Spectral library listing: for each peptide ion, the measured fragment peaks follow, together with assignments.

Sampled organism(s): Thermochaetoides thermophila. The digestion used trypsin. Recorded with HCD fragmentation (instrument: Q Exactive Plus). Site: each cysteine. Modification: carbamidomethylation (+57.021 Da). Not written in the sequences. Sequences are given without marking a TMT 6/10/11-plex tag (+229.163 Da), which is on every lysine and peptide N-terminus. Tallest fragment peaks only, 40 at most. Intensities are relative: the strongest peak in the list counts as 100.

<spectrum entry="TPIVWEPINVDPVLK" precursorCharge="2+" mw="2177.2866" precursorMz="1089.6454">
<mass>173.149 173.462 173.471 183.149 211.144 230.170 248.180 287.191 303.222 310.211 325.186 331.217 376.274 384.244 489.359 513.358 539.281 541.353 612.428 625.332 640.422 684.476 685.479 798.505 800.507 826.501 899.574 927.549 955.543 1013.616 1067.631 1080.646 1081.141 1165.680 1223.754 1279.723 1352.798 1378.789 1493.818 1538.874</mass>
<i>2 3 6 5 6 21 3 5 8 5 4 27 20 3 16 8 7 20 7 7 31 4 100 5 14 16 4 5 38 8 3 3 6 3 32 3 6 2 11 6</i>
<label>"" "" "" "internal-PI-CO" "internal-PI" "tag ion" "" "" "a1" "internal-PIV" "internal-PIN" "b1" "y1" "" "y2" "a3" "internal-PINVD" "b3" "a4" "internal-PIVWE" "b4" "" "y4" "a5" "y5" "b5" "y6" "a6" "b6" "y7" "" "prec-H2O++" "prec-NH3++" "b8" "y9" "b9" "y10" "b10" "b11" "y11"</label>
</spectrum>
Confidence in the match: very strong

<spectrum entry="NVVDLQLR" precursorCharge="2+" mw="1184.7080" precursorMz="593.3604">
<mass>120.081 158.092 175.119 230.170 248.180 271.176 275.188 289.186 301.186 344.212 345.728 346.229 358.208 367.228 376.275 415.285 443.281 500.283 529.345 530.311 542.349 558.643 577.365 584.355 584.849 616.374 643.397 644.371 657.376 690.450 743.441 770.460 842.508 898.519 956.551 1011.594 1027.591 1028.590 1029.592 1030.597</mass>
<i>5 7 33 24 7 10 20 6 6 17 6 6 7 11 5 8 19 5 78 4 13 5 7 4 15 6 5 7 100 5 14 20 12 26 12 6 6 33 38 42</i>
<label>"" "y1-NH3" "y1" "tag ion" "" "y2-NH3" "" "" "" "b1" "" "" "" "" "" "a2" "b2" "" "y4" "" "b3" "" "" "prec-H2O++" "prec-NH3++" "" "" "y5" "b4" "" "y6" "b5" "y7" "b6" "" "b7" "" "" "" ""</label>
</spectrum>
Confidence in the match: very strong

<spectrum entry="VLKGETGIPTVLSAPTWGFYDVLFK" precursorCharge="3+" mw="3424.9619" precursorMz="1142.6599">
<mass>159.091 173.466 181.097 199.107 230.169 280.165 298.175 376.274 493.326 523.343 572.359 614.903 628.901 636.427 677.427 705.940 718.945 727.951 735.495 763.488 768.480 777.485 801.429 834.027 850.520 867.365 868.538 877.542 904.055 913.561 985.641 1013.584 1160.652 1217.673 1228.798 1256.794 1403.753 1404.759 1601.853 1602.856</mass>
<i>10 11 9 10 13 8 11 23 7 35 32 32 100 37 9 8 18 63 25 19 25 50 11 40 28 9 36 24 27 9 10 33 15 45 20 70 10 10 24 28</i>
<label>"W immonium" "" "internal-PT-H2O" "internal-PT" "tag ion" "internal-PTV-H2O" "internal-PTV" "y1" "b5++" "y2" "b7++" "" "b8++" "y3" "b9++" "" "b10-H2O++" "b10++" "y4" "" "b11-H2O++" "b11++" "y11++" "b12++" "y5" "" "b13-H2O++" "b13++" "b14-H2O++" "" "b5" "y6" "y7" "y8" "a8" "b8" "y9" "y9 isotope" "y11" "y11 isotope"</label>
</spectrum>
Confidence in the match: very strong